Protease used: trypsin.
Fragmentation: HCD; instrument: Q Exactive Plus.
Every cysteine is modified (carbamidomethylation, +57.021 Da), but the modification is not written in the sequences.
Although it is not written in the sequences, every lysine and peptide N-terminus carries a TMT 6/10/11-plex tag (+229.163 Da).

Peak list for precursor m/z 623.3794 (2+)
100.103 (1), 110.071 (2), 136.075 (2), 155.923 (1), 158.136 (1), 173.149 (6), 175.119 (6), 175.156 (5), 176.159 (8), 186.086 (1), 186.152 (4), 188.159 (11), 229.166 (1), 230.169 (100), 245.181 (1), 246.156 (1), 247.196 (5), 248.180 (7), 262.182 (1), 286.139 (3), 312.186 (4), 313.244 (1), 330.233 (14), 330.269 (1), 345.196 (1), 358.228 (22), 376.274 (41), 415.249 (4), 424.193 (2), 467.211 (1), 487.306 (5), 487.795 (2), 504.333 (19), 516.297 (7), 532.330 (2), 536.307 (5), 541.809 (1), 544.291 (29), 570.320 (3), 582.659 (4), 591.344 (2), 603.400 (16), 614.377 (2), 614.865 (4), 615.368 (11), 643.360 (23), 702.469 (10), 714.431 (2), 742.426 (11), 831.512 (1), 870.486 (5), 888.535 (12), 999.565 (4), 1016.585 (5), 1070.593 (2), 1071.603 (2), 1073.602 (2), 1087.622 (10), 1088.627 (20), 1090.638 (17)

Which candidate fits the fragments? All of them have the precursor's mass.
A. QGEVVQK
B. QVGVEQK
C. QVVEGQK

QGEVVQK, candidate A. Compare the matched b and y ions: 12 for A, 6 for B and 6 for C.

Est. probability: 0.99
Peak identities:
- 376.274: y1
- 504.333: y2
- 603.400: y3
- 702.469: y4
- 831.512: y5
- 888.535: y6
- 358.228: b1
- 415.249: b2
- 544.291: b3
- 643.360: b4
- 742.426: b5
- 870.486: b6
- 487.306: y2-NH3
- 330.233: a1
- 516.297: a3
- 615.368: a4
- 714.431: a5
- 614.377: prec-H2O²⁺
- 614.865: prec-NH3²⁺
- 286.139: int. GEV
- 230.169: tag ion